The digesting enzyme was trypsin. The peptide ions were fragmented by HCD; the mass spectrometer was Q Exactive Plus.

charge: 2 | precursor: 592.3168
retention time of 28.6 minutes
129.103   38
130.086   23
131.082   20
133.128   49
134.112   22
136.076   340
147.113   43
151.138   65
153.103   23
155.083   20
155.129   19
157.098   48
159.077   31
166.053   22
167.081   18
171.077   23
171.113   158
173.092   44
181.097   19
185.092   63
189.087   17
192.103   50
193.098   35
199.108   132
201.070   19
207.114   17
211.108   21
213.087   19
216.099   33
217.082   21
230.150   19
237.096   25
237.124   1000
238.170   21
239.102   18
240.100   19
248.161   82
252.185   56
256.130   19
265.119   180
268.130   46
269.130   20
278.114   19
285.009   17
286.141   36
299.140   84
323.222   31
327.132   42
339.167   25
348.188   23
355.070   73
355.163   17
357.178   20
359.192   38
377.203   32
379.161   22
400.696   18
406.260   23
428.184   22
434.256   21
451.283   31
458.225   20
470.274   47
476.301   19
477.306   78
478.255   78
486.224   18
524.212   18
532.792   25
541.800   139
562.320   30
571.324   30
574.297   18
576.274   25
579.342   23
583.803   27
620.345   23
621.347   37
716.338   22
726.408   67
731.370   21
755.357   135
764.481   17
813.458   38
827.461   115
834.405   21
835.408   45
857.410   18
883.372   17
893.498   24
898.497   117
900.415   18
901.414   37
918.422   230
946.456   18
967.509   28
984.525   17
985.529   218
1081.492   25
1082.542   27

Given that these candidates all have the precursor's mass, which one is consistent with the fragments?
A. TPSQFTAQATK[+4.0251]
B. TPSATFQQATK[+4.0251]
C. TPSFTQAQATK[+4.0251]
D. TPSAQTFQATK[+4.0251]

B = TPSATFQQATK[+4.0251].

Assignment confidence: 99%
Peak annotations: y(1)-H2O 133.128, y(1)-NH3 134.112, y(1) 151.138, a(2) 171.113, b(2)-H2O 181.097, b(2) 199.108, y(2) 252.185, internal PSA 256.130, b(3)-H2O 268.130, b(3) 286.141, y(3) 323.222, b(4)-H2O 339.167, b(4) 357.178, y(4)-NH3 434.256, y(4) 451.283, b(5) 458.225, y(10)-H2O++ 532.792, y(10)++ 541.800, y(5)-NH3 562.320, y(5) 579.342, p-NH3++ 583.803, y(6) 726.408, y(7) 827.461, y(8) 898.497, y(9)-H2O 967.509, y(9) 985.529